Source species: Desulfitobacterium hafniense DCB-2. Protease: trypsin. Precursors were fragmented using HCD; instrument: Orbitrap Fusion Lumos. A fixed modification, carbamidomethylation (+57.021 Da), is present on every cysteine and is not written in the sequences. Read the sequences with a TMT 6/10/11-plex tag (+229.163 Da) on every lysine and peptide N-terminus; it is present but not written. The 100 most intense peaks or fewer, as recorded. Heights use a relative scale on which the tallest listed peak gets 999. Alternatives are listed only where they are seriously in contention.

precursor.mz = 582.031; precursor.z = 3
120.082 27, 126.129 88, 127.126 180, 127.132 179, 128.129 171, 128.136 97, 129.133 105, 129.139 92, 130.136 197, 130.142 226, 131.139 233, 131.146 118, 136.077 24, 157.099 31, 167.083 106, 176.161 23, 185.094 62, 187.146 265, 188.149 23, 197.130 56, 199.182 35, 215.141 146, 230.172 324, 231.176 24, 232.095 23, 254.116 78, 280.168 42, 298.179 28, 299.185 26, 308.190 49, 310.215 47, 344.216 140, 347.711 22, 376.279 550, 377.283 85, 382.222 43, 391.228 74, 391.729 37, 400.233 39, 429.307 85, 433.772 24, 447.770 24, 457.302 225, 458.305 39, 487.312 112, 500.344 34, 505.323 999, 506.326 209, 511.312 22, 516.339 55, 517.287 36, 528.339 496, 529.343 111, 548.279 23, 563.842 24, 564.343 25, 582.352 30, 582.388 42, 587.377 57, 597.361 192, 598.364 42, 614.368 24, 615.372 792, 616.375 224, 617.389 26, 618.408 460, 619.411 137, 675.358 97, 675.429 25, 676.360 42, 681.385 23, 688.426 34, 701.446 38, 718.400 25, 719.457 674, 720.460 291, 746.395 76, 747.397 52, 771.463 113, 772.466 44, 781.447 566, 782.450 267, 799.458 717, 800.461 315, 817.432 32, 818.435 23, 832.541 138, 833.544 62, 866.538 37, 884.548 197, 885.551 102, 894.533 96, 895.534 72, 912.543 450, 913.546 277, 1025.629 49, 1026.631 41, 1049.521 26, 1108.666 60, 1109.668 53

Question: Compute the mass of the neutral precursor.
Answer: Applying (m/z − 1.00728) × 3 yields 1743.071 Da.

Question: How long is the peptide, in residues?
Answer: 12 residues in total.

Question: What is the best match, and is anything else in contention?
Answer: NLASPSLITLEK
Reliability: firm

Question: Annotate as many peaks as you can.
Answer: 505.323 -> y2, 615.372 -> b4, 799.458 -> b6, 719.457 -> y4, 781.447 -> b6-H2O, 376.279 -> y1, 528.339 -> b3, 618.408 -> y3, 912.543 -> b7, 230.172 -> tag ion, 800.461 -> b6 13C, 720.460 -> y4 13C, 913.546 -> b7 13C, 782.450 -> b6-H2O 13C, 187.146 -> int IT-CO, 131.139 -> reporter ion, 130.142 -> reporter ion, 457.302 -> b2, 616.375 -> b4 13C, 506.326 -> y2 13C, 130.136 -> reporter ion, 884.548 -> a7, 597.361 -> b4-H2O, 127.126 -> reporter ion, 127.132 -> reporter ion, 128.129 -> reporter ion, 215.141 -> int IT, 344.216 -> b1, 832.541 -> y5, 619.411 -> y3 13C, 131.146 -> reporter ion, 771.463 -> a6, 487.312 -> y2-H2O, 529.343 -> b3 13C, 167.083 -> int SP-H2O, 129.133 -> reporter ion, 885.551 -> a7 13C, 128.136 -> reporter ion, 894.533 -> b7-H2O, 129.139 -> reporter ion, 126.129 -> reporter ion, 429.307 -> a2, 377.283 -> y1 13C, 895.534 -> b7-H2O 13C, 185.094 -> int SP, 833.544 -> y5 13C, 1108.666 -> b9-H2O, 587.377 -> a4, 197.130 -> int IT-H2O, 1109.668 -> b9-H2O 13C, 1025.629 -> b8, 772.466 -> a6 13C, 598.364 -> b4-H2O 13C, 280.168 -> int PSL-H2O, 1026.631 -> b8 13C, 458.305 -> b2 13C, 701.446 -> y4-H2O, 500.344 -> a3, 157.099 -> int SP-CO, 298.179 -> int PSL, 231.176 -> tag ion 13C, 188.149 -> int IT-CO 13C, 511.312 -> b3-NH3

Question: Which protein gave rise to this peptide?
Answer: Transcriptional regulator, XRE family (Dhaf_1035, B8FZM1), residues 39 to 50.